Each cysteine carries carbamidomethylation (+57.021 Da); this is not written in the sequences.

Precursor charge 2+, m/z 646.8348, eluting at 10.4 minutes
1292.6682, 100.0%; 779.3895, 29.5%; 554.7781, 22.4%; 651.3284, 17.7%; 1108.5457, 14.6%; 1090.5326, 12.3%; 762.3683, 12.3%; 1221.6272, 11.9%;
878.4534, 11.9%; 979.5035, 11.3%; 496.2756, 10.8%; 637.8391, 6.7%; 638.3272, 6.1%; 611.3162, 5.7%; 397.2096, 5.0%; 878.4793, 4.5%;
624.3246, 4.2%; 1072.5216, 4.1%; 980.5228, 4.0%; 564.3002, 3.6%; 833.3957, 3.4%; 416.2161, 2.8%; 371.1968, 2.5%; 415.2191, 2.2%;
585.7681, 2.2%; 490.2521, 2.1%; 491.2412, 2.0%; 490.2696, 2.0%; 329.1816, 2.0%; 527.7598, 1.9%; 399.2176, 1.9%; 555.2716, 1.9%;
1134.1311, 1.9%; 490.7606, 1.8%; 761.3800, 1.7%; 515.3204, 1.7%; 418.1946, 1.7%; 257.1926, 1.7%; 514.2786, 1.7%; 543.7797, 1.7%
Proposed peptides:
  ALETVQSSDSKK (prob. 0.99)
Calculated mass: 1291.6620 Da; Explained intensity: 89%; From protein: Electron transfer flavoprotein subunit alpha (CCNA_00763, A0A0H3C7R1); Position in protein: 132-143; Protein's organism: Caulobacter vibrioides; Precursor neutral mass: 1291.655 Da
Annotation: precursor+ 1292.6682 | y7+ 779.3895 | y10++ 554.7781 | y6+ 651.3284 | y10+ 1108.5457 | y10-H2O+ 1090.5326 | y7-NH3+ 762.3683 | y11+ 1221.6272 | y8+ 878.4534 | y9+ 979.5035 | b5-H2O+ 496.2756 | precursor-H2O++ 637.8391 | precursor-NH3++ 638.3272 | y11++ 611.3162 | b4-H2O+ 397.2096 | b6-H2O+ 624.3246 | y5+ 564.3002 | int TVQS 416.2161 | b4+ 415.2191 | y9++ 490.2521 | int TVQ 329.1816 | y7-H2O+ 761.3800 | int SDSK 418.1946 | b5+ 514.2786

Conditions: Organism: Caulobacter vibrioides NA1000. Experimental condition: strain: NA1000; medium: PYE. The sample was digested using trypsin. The experiment used timsTOF Pro as its mass spectrometer.